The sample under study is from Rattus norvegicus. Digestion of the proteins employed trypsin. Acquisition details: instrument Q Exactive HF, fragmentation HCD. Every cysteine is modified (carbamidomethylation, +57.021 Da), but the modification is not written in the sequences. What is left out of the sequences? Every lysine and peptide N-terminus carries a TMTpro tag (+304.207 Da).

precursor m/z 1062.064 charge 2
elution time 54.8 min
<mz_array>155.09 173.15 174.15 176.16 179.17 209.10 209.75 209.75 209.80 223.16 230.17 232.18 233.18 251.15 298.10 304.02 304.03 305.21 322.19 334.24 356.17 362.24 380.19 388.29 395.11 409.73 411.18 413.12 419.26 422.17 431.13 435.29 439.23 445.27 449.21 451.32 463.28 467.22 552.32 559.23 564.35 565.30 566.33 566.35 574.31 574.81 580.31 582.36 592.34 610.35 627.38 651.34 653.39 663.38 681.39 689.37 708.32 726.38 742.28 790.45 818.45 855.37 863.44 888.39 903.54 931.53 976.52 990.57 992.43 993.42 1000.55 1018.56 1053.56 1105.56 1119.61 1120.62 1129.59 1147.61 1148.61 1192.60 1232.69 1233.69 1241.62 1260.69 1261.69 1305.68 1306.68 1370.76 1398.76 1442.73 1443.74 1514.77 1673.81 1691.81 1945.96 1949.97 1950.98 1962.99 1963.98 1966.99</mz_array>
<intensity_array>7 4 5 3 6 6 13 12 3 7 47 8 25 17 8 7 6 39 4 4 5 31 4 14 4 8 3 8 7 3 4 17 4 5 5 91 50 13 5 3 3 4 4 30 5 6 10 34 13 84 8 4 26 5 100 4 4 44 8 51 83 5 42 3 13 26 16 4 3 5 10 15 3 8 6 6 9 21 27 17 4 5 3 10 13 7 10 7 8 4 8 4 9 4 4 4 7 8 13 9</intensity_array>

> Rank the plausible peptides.
GTFAHLSELHCDK, 99%

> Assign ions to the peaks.
- 451.32: y1
- 566.35: y2
- 726.38: y3
- 863.44: y4
- 976.52: y5
- 1105.56: y6
- 1192.60: y7
- 1305.68: y8
- 1442.73: y9
- 362.24: b1
- 463.28: b2
- 610.35: b3
- 681.39: b4
- 818.45: b5
- 931.53: b6
- 1018.56: b7
- 1147.61: b8
- 574.31: b8(2+)
- 1260.69: b9
- 445.27: b2-H2O
- 592.34: b3-H2O
- 663.38: b4-H2O
- 1000.55: b7-H2O
- 1129.59: b8-H2O
- 565.30: b8-H2O(2+)
- 334.24: a1
- 435.29: a2
- 582.36: a3
- 653.39: a4
- 790.45: a5
- 903.54: a6
- 990.57: a7
- 1119.61: a8
- 1232.69: a9
- 1053.56: precursor-NH3(2+)
- 209.10: int AH
- 223.16: int HL-CO
- 251.15: int HL
- 298.10: int HC
- 322.19: int AHL
- 356.17: int FAH
- 380.19: int ELH
- 411.18: int LHC
- 413.12: int HCD
- 467.22: int HLSE
- 305.21: intact tag
- 574.81: b8(2+) M+1
- 1120.62: a8 M+1
- 1148.61: b8 M+1
- 1233.69: a9 M+1
- 1261.69: b9 M+1
- 1306.68: y8 M+1

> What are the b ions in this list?
b1, b2, b3, b4, b5, b6, b7, b8 and b9.